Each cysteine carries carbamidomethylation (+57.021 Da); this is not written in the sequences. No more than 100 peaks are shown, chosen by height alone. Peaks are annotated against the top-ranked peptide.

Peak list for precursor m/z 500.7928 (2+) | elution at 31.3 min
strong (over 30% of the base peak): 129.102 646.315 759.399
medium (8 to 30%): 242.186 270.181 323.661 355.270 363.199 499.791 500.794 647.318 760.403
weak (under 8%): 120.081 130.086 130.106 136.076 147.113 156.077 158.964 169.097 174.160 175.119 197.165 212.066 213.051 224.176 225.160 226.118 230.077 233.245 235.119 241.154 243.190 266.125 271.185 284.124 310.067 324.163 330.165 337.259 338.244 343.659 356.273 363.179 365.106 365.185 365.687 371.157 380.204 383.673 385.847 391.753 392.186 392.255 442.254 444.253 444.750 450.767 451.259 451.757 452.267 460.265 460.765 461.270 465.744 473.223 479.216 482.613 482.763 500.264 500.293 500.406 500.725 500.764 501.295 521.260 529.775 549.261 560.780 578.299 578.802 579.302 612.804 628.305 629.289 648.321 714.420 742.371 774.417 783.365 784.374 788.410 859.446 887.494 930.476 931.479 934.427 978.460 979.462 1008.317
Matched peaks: internal PA (169.10); y1 (175.12); b2-H2O (224.18); b2-NH3 (225.16); b2 (242.19); b2 isotope (243.19); internal PAD (284.12); y6^2 (323.66); y6^2 isotope (324.16); b3-H2O (337.26); b3-NH3 (338.24); b3 (355.27); b3 isotope (356.27); y3 (363.20); internal PADS (371.16); y7^2 (380.20); y8^2 (444.25); y8^2 isotope (444.75); parent^2 (500.79); parent^2 isotope (501.30); y5 (549.26); y6-H2O (628.31); y6-NH3 (629.29); y6 (646.32); y6 isotope (647.32); y6 2nd isotope (648.32); y7-NH3 (742.37); y7 (759.40); y7 isotope (760.40); y8 (887.49)
First choice: IKLPADSTR
Reliability: near certain
Mods: none | Formula: C43H77N13O14 | Calculated mass: 999.5713 Da | Error: -0.2 ppm | Bond coverage: 6 of 8 | Observed mass: 999.571 Da | Order not shown by the fragments: A5-D6, S7-T8

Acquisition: The protein sample was treated with trypsin for digestion. The mass spectrometer used for acquisition was Q Exactive HF.